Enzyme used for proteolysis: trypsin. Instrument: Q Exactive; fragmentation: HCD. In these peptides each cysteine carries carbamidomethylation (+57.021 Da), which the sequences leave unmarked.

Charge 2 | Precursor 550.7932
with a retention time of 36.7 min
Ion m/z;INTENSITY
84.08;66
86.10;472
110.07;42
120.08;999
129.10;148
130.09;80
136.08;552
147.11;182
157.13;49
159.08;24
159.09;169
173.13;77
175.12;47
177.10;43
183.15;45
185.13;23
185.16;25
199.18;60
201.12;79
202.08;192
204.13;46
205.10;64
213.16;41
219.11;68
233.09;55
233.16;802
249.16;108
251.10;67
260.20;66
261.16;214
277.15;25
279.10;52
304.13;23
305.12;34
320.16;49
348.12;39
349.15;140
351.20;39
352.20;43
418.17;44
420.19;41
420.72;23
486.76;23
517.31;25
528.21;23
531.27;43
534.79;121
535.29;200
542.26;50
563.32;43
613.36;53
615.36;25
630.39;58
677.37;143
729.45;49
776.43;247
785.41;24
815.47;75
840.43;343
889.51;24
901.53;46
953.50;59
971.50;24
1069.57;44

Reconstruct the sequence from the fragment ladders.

The precursor has m/z 550.7932 and charge 2+, which gives a neutral mass of 1099.572 Da.

y series (read from the C-terminus; start 19.018, water plus a proton):
y1 147.11: +128.09 = K
y2 260.20: +113.09 = L/I
y? 563.32: +303.12 = a gap (could be M(+15.99) + R, in either order)
y? 677.37: +114.05 = N
y? 840.43: +163.06 = Y
y? 953.50: +113.07 = L/I
MH+ minus the last y ion: 147.08 = F

Combined: FLYN[303.12 Da]LK. These steps give only the mass of each gap. Any L could be I.

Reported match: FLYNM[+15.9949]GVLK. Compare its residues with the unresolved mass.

The gap of 303.12 is M[+15.9949]GV, calculated 303.125.
Calculated mass 1099.574 Da; observed 1099.572 Da.

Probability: 99%
Assignments: 120.08 F immonium; 233.16 a2; 136.08 Y immonium; 86.10 L/I immonium; 840.43 y7; 776.43 y7-CH4SO; 261.16 b2; 147.11 y1; 129.10 y1-H2O; 677.37 y6; 249.16 internal LY-CO; 130.09 y1-NH3; 260.20 y2; 84.08 K-NH3 immonium; 953.50 y8; 613.36 y6-CH4SO; 418.17 internal NM[+15.9949]GV; 563.32 y5; 213.16 internal VL; 185.16 internal VL-CO; 277.15 internal LY; 889.51 y8-CH4SO; 304.13 internal M[+15.9949]GV; 420.72 y7²⁺